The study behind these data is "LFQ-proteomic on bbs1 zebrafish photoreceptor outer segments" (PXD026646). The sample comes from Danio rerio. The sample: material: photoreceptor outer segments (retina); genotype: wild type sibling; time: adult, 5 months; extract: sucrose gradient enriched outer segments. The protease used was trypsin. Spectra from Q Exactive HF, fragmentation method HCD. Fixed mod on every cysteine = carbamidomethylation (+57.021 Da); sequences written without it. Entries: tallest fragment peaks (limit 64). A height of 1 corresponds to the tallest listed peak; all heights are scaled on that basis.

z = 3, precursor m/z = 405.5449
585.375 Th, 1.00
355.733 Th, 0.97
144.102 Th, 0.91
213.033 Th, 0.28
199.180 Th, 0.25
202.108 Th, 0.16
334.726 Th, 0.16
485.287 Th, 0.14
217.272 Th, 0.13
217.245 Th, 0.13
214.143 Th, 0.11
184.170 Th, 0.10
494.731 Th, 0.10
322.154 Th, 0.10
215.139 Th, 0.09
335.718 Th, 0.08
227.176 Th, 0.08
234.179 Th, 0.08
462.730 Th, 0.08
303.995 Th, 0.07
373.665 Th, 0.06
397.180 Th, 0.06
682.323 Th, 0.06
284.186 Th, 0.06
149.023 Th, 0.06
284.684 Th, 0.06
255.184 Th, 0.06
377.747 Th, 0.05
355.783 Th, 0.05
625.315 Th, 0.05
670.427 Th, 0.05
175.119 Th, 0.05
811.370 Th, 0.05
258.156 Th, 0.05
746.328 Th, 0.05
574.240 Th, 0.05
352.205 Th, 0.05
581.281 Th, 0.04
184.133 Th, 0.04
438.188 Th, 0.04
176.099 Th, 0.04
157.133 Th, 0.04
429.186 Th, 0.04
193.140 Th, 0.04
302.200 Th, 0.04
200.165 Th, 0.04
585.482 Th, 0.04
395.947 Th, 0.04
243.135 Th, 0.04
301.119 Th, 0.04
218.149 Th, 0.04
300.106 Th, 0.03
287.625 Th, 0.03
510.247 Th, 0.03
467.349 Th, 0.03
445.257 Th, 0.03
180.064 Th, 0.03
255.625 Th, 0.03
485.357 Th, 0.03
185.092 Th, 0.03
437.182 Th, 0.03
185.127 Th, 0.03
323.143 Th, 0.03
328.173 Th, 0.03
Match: LLLETAHDM[+15.9949]R, 0.90
Formula: C51H87N15O17S
Monoisotopic mass: 1213.6125 Da
Matched intensity: 18%
Source protein: Retinal guanylyl cyclase 2 isoform X1 (gc2, A0AC58FXA4)
Neutral mass: 1213.613 Da
Residues whose order the peaks leave open: none
Ion assignments: y1 at 175.119 | y2 at 322.154 | y3 at 437.182 | y4 at 574.240 | y4++ at 287.625 | y5++ at 323.143 | y6 at 746.328 | y6++ at 373.665 | y7++ at 438.188 | y8++ at 494.731 | b2 at 227.176 | y2-CH4SO at 258.156 | y4-CH4SO++ at 255.625 | y5-CH4SO at 581.281 | y6-CH4SO at 682.323 | y7-CH4SO at 811.370 | y7-H2O++ at 429.186 | y8-CH4SO++ at 462.730 | a2 at 199.180